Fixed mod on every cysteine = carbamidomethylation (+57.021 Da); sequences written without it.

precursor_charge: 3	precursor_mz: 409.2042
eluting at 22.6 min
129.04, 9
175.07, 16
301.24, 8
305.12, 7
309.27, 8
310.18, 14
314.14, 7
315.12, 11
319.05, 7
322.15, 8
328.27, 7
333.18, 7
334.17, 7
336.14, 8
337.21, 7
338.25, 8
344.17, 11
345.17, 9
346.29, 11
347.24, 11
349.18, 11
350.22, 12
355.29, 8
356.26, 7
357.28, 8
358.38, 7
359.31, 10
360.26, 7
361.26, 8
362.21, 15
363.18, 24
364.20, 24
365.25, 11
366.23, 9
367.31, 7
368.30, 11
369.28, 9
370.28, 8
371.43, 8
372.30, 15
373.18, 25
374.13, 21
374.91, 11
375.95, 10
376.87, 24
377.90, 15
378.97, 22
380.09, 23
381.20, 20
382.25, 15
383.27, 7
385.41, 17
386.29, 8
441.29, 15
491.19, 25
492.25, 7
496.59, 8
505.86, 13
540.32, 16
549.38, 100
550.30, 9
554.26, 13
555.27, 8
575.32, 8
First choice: KSEFDKGQMR, probability 99%
Modifications: none
Error: -1.1 ppm
Share of listed intensity explained: 22%
Fragment ions: 549.38 = y9++; 491.19 = y4; 175.07 = y1; 441.29 = y7++; 310.18 = y5++; 505.86 = y8++

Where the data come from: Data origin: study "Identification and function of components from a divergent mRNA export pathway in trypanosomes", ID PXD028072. Sample: Trypanosoma cruzi Dm28c. Sample conditions: strain: Dm28c; genotype: wild type. The protease here was trypsin. MS/MS acquired on LTQ Orbitrap XL ETD. Low-resolution MS/MS; allow 0.5 m/z on fragment masses.